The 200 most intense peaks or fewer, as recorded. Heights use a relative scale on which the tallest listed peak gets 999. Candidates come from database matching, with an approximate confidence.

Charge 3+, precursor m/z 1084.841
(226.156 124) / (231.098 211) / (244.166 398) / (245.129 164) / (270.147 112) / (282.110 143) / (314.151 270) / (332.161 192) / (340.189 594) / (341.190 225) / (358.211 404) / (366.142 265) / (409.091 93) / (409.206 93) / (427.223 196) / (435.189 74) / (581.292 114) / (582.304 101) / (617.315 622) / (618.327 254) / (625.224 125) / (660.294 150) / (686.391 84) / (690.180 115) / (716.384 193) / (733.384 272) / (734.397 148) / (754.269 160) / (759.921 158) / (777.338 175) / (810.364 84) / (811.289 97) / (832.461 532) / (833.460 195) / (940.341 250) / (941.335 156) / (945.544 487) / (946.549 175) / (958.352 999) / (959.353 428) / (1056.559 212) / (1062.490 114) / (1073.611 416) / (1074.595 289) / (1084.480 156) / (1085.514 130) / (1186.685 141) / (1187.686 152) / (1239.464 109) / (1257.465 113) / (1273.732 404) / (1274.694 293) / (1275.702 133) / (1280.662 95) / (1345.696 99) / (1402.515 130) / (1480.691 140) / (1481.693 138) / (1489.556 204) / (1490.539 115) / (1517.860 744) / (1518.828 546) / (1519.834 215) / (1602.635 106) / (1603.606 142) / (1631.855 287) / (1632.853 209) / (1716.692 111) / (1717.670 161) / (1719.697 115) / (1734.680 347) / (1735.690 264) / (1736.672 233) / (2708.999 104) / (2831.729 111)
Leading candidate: ENEHDEGFPDSYSINPFSIQ(deam)IVDFINPK, low, 40%; else ENEHDEGFPDSYSINPFSIQIVDFINPK isolated at M+1, very low, 35%
The 1 Da shift has two readings: isotope or deamidation.
Precursor neutral mass: 3251.501 Da
Fragment ions, taking the likeliest candidate: b8 (958.352); y13 (1518.828); y7 (832.461); y8 (945.544); b8 iso1 (959.353); y3 (358.211); y2 (244.166); b15 (1734.680); y11 (1274.694); y9 (1074.595); y6 (733.384); int. PFS-H2O (314.151); b15 iso1 (1735.690); b8-H2O (940.341); y13 iso1 (1519.834); y9-H2O (1056.559); b13-H2O (1489.556); y7 iso1 (833.460); int. PFS (332.161); y8 iso1 (946.549); int. FP (245.129); b15-NH3 (1717.670); b6 (754.269); y13(2+) (759.921); y10 (1187.686); b14-NH3 (1603.606); y11 iso1 (1275.702); b12-H2O (1402.515); b5 (625.224); y2-H2O (226.156); b13-NH3 (1490.539); b11 (1257.465); b15-H2O (1716.692); b11-H2O (1239.464); b14-H2O (1602.635); b7 (811.289)

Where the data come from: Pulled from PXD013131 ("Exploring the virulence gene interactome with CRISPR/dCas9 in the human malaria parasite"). The sample comes from Plasmodium falciparum 3D7. Conditions of this sample: strain: 3D7. The sample was digested using trypsin. Instrument = Q Exactive HF-X; fragmentation = HCD.